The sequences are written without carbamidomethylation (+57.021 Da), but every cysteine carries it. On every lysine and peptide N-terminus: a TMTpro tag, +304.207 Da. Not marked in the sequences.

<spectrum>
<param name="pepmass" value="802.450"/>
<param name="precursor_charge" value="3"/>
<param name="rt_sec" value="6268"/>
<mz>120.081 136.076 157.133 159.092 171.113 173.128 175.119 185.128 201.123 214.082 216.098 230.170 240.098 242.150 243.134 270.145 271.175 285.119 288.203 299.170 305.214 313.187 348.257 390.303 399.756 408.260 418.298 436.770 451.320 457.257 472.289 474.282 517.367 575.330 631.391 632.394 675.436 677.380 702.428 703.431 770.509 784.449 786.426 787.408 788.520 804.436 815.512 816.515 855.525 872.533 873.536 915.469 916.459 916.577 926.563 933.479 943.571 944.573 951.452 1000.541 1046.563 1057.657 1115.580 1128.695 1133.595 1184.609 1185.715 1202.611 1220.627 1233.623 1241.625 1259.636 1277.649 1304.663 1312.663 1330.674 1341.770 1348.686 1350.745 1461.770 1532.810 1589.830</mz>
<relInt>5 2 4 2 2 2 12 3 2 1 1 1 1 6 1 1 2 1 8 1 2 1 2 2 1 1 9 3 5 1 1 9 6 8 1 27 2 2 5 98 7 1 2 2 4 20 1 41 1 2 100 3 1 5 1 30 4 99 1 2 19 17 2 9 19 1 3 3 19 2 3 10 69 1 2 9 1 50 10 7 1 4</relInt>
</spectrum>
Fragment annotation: 175.119 -> y1 +R, 288.203 -> y2 +L, 474.282 -> y3 +W, 575.330 -> y4 +T, 804.436 -> y6 +QT, 933.479 -> y7 +E, 1046.563 -> y8 +L, 1133.595 -> y9 +S, 1220.627 -> y10 +S, 1277.649 -> y11 +G, 1348.686 -> y12 +A, 1461.770 -> y13 +I, 1532.810 -> y14 +A, 1589.830 -> y15 +G, 418.298 -> b1 +I, 517.367 -> b2 +V, 632.394 -> b3 +D, 703.431 -> b4 +A, 816.515 -> b5 +I, 873.536 -> b6 +G, 944.573 -> b7 +A, 1057.657 -> b8 +I, 1128.695 -> b9 +A, 1185.715 -> b10 +G, 271.175 -> y2-NH3, 457.257 -> y3-NH3, 786.426 -> y6-H2O, 787.408 -> y6-NH3, 915.469 -> y7-H2O, 916.459 -> y7-NH3, 1115.580 -> y9-H2O, 1202.611 -> y10-H2O, 1259.636 -> y11-H2O, 1330.674 -> y12-H2O, 855.525 -> b6-H2O, 926.563 -> b7-H2O, 1341.770 -> b12-H2O, 390.303 -> a1, 675.436 -> a4, 788.520 -> a5, 916.577 -> a7, 157.133 -> int(AI-CO), 171.113 -> int(IG), 173.128 -> int(SL-CO), 185.128 -> int(AI), 201.123 -> int(SL), 216.098 -> int(AGS), 242.150 -> int(AIG), 243.134 -> int(LE), 313.187 -> int(AIGA), 159.092 -> immonium W, 305.214 -> intact tag
Suggested sequence: IVDAIGAIAGSSLEQTTWLR
Assignment confidence: 0.99
Modifications: only the fixed ones | Chemical formula: C101[13C]7H178N26[15N]2O33 | Monoisotopic mass: 2404.3287 Da | Share of listed intensity explained: 91% | Neutral mass: 2404.328 Da

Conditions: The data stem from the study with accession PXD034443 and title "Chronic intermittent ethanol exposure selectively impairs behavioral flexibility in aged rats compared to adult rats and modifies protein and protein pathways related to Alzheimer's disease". Taxon: Rattus norvegicus. Digest: trypsin. The instrument in this experiment was Q Exactive HF.